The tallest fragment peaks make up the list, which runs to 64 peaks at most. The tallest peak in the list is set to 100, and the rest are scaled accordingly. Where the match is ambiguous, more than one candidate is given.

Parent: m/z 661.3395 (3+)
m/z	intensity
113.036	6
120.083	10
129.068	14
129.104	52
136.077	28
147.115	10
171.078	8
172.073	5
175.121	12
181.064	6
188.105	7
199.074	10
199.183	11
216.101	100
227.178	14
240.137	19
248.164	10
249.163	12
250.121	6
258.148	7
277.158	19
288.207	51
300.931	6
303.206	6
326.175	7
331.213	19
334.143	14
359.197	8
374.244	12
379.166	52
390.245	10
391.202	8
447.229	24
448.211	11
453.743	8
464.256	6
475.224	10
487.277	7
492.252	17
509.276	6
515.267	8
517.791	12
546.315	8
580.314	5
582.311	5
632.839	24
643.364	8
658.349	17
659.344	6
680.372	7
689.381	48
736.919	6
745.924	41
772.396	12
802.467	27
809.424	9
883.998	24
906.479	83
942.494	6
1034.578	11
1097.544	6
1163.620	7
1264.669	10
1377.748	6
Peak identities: y1 = 147.115; y4 = 448.211; y6 = 658.349; y7 = 772.396; y9 = 942.494; b11 = 1097.544; y1-H2O = 129.104; y2-H2O = 258.148; immonium F = 120.083; immonium Y = 136.077
Match: DKTGVFTGAYGINPIN(+0.98)GEK
Reliability: 70%
Alternatives: something else (confidence 30%)
Neutral mass: 1980.997 Da

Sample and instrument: Recorded for this sample: material: bacterial cells; medium: meat simulation medium; time: exponential growth phase. Protease for the digest: trypsin. Spectra were recorded on Q Exactive HF-X using HCD fragmentation.